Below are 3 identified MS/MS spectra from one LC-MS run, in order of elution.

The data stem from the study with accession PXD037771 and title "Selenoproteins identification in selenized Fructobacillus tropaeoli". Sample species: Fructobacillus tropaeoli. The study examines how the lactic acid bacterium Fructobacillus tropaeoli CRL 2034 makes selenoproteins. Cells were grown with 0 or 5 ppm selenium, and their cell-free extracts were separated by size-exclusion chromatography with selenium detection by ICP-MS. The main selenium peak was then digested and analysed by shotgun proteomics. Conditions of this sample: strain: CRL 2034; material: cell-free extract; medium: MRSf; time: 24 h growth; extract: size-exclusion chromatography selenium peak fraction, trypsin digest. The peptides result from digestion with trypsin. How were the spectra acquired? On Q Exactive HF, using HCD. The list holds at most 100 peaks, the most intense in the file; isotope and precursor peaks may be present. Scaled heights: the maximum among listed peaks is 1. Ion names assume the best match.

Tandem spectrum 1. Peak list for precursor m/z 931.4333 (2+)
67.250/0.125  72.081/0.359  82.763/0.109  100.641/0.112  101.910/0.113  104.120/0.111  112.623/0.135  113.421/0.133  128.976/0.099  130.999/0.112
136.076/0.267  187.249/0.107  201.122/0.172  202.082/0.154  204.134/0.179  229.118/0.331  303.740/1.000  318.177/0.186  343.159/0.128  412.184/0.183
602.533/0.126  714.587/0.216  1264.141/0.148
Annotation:
ion	m/z
imm(V)	72.081
imm(Y)	136.076
a2	201.122
y2	204.134
b2	229.118
y3	318.177
b3	343.159
b4-H2O	412.184
Likeliest peptide: VENSYSATNVNTTYNGK
Probability correct: 90%

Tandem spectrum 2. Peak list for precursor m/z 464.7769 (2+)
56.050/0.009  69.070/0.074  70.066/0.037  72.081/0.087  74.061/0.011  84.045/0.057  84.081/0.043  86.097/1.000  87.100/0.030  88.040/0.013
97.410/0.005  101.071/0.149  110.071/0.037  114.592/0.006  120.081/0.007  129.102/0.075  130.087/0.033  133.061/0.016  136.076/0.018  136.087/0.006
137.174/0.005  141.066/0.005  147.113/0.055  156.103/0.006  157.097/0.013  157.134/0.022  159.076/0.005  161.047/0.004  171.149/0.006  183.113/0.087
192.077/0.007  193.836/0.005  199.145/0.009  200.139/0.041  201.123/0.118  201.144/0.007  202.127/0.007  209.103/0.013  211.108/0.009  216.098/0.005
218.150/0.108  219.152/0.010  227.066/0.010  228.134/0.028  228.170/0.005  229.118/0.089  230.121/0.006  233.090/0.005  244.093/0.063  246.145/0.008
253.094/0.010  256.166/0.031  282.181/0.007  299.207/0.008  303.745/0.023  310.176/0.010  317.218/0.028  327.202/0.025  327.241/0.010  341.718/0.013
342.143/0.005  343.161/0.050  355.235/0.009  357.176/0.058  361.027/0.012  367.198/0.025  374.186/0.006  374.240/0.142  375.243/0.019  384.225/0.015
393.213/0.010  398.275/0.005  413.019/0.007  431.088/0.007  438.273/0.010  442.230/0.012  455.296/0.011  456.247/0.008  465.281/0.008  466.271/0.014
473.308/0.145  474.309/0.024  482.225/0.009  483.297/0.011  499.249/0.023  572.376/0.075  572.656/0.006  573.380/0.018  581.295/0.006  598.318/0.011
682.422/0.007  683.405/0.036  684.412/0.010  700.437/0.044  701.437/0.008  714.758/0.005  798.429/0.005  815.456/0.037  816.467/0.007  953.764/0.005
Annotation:
ion	m/z
imm(V)	72.081
imm(Q-NH3)	84.045
imm(K-NH3)	84.081
imm(L/I)	86.097
imm(L/I) isotope	87.100
imm(D)	88.040
imm(Q)	101.071
y1-H2O	129.102
y1-NH3	130.087
y1	147.113
internal VG	157.097
internal VV-CO	171.149
internal VV	199.145
y2-H2O	200.139
a2	201.123
y2-H2O isotope	201.144
a2 isotope	202.127
b2-H2O	211.108
internal DQ-CO	216.098
y2	218.150
y2 isotope	219.152
internal QV	228.134
b2	229.118
b2 isotope	230.121
internal DQ	244.093
internal VVG	256.166
y3-H2O	299.207
y3	317.218
internal QVV	327.202
internal DQV	343.161
internal VVGV	355.235
b3	357.176
y4	374.240
y4 isotope	375.243
internal QVVG	384.225
internal DQVV	442.230
b4	456.247
y5	473.308
y5 isotope	474.309
y6	572.376
y6 isotope	573.380
y7-NH3	683.405
y7-NH3 isotope	684.412
y7	700.437
y7 isotope	701.437
y8-NH3	798.429
y8	815.456
y8 isotope	816.467
Likeliest peptide: IDQVVGVAK
Probability correct: 99%

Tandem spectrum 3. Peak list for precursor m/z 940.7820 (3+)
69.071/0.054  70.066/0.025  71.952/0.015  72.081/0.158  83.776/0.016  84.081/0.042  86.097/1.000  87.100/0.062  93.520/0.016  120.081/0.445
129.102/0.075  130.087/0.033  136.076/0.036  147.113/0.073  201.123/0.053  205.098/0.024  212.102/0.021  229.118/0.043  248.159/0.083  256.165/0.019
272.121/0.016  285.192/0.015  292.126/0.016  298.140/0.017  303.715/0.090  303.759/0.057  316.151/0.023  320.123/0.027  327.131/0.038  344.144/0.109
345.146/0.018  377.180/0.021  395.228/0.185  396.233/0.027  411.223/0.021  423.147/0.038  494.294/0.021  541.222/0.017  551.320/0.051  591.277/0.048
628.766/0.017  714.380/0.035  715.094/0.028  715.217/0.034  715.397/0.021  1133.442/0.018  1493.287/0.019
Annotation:
ion	m/z
imm(P)	70.066
imm(V)	72.081
imm(K-NH3)	84.081
imm(L/I)	86.097
imm(L/I) isotope	87.100
imm(F)	120.081
a2	129.102
y1-NH3	130.087
imm(Y)	136.076
y1	147.113
internal IS	201.123
internal GF	205.098
internal PN	212.102
internal LD	229.118
y2	248.159
b3	256.165
internal VDG	272.121
internal ISD-H2O	298.140
internal ISD	316.151
internal DGF	320.123
internal DPN	327.131
internal LDD	344.144
internal LDD isotope	345.146
internal GVGY	377.180
y3	395.228
y3 isotope	396.233
internal SDYG	423.147
y4	494.294
internal PNDVD	541.222
y5	551.320
b6	591.277
y6	714.380
Likeliest peptide: VGVGYDPNDVDGFLDDIISDYGVFTK
Probability correct: 90%